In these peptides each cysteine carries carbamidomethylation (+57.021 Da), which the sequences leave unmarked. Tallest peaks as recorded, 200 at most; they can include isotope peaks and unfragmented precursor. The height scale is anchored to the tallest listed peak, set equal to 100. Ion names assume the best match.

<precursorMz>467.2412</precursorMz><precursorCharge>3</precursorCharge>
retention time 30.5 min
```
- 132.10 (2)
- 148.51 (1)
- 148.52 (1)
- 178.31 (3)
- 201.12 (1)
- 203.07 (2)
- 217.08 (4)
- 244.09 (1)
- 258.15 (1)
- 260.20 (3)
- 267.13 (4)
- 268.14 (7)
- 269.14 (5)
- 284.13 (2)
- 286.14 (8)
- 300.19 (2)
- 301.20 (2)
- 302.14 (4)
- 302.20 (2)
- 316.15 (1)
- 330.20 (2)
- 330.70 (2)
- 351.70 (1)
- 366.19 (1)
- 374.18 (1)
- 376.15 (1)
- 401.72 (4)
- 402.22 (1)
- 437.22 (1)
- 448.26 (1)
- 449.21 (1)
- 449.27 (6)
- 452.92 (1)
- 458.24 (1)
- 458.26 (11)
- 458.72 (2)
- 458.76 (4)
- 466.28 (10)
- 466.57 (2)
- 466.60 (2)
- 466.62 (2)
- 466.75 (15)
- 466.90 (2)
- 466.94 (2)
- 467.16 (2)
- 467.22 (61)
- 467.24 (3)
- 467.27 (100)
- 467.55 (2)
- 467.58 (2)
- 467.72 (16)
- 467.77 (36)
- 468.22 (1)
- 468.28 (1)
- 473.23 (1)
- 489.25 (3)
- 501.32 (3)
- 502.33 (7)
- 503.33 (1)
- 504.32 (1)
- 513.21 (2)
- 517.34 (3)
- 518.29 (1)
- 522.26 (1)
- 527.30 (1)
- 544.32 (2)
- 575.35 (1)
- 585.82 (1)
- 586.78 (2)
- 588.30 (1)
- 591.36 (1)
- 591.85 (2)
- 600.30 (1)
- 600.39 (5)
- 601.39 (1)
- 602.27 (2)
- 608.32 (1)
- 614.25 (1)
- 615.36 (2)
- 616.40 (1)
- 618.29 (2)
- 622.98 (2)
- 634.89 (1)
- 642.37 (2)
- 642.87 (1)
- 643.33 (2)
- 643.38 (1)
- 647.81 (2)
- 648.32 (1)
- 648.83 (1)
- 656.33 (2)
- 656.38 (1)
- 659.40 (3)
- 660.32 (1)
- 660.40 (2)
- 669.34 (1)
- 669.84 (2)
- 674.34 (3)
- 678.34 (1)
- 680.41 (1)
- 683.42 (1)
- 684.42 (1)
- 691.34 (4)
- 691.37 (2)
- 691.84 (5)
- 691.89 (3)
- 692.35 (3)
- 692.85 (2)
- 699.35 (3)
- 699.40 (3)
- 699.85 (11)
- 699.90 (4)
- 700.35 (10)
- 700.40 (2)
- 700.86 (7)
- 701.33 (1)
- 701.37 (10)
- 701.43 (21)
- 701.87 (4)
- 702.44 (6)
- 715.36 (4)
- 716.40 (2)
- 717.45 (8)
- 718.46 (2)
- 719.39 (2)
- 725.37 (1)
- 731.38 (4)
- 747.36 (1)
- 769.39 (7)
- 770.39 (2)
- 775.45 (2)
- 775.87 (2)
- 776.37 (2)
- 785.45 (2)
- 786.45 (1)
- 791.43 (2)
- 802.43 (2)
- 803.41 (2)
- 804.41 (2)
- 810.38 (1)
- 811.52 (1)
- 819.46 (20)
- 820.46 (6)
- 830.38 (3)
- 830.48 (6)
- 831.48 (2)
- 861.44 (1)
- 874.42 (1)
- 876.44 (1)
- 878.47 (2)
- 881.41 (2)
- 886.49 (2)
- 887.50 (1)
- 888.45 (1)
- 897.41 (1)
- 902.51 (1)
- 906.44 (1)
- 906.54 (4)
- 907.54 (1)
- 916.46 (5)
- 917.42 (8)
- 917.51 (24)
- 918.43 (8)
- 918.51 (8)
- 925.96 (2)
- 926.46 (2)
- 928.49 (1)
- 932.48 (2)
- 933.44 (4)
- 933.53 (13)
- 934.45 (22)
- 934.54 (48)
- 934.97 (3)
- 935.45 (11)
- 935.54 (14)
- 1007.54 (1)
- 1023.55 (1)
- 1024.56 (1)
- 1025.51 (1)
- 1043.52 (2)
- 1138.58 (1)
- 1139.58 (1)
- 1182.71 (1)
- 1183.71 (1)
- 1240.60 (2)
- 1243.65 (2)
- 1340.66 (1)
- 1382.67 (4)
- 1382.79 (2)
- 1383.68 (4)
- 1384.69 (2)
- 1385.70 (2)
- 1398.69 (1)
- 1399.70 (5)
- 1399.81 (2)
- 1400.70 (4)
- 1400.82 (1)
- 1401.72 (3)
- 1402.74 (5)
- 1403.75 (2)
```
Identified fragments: y1+ 132.10 | b2+ 201.12 | b3+ 258.15 | z8++ 449.21 | precursor+++ 467.24 | precursor+++ isotope 467.58 | c5+ 504.32 | c10++ 522.26 | c6+ 575.35 | c11++ 586.78 | y11++ 600.30 | c12++ 643.33 | z12++ 648.83 | b7-NH3+ 656.33 | c8+ 791.43 | z8+ 897.41 | c9+ 928.49 | z9+ 1025.51 | c10+ 1043.52
Suggested sequence: SLGTKADTHDEIL (highly likely)
Modifications: none
Calculated monoisotopic mass: 1398.6991 Da
Bonds covered: 11 of 12
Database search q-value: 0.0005
Residues the ladder does not order: D7-T8

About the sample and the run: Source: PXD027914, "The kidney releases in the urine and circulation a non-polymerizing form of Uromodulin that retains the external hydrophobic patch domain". The sample derives from Homo sapiens. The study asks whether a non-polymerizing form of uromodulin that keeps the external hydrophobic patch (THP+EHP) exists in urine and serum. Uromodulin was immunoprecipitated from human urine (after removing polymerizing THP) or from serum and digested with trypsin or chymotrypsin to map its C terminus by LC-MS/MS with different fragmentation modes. Sample details: method: Orbitrap Fusion Lumos, chymotrypsin digest, EThcD. The protease here was chymotrypsin. Fragmentation used: EThcD.